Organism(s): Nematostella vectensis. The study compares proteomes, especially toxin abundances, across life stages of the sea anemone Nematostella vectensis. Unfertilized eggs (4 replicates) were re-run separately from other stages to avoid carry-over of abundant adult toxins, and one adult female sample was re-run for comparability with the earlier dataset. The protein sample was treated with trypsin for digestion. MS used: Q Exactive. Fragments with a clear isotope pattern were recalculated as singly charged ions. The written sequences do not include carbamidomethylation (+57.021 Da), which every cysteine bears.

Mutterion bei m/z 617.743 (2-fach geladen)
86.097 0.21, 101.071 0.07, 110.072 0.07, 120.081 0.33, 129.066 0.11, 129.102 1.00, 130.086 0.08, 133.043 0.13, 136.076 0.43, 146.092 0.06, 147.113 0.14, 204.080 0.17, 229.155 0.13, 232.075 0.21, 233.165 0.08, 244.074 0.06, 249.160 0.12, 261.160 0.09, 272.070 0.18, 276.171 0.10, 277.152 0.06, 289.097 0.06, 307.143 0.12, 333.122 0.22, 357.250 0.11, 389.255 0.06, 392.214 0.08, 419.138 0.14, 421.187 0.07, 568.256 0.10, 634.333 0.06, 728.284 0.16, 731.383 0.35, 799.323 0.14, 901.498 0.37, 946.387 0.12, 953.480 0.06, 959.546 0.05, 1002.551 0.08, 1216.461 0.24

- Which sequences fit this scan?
  QCFACFNCK - near certain, 99%

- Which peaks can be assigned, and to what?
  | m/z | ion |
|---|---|
| 147.113 | y1 |
| 307.143 | y2 |
| 421.187 | y3 |
| 568.256 | y4 |
| 728.284 | y5 |
| 799.323 | y6 |
| 946.387 | y7 |
| 289.097 | b2 |
| 129.102 | y1-H2O |
| 130.086 | y1-NH3 |
| 272.070 | b2-NH3 |
| 419.138 | b3-NH3 |
| 101.071 | a1 |
| 120.081 | Imm-F |
| 133.043 | Imm-C(cam) |

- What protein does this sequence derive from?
  Cysteine and glycine-rich protein (muscle Lim 1.2, I2G9D7), residues 138 to 146.

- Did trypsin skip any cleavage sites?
  Zero missed sites.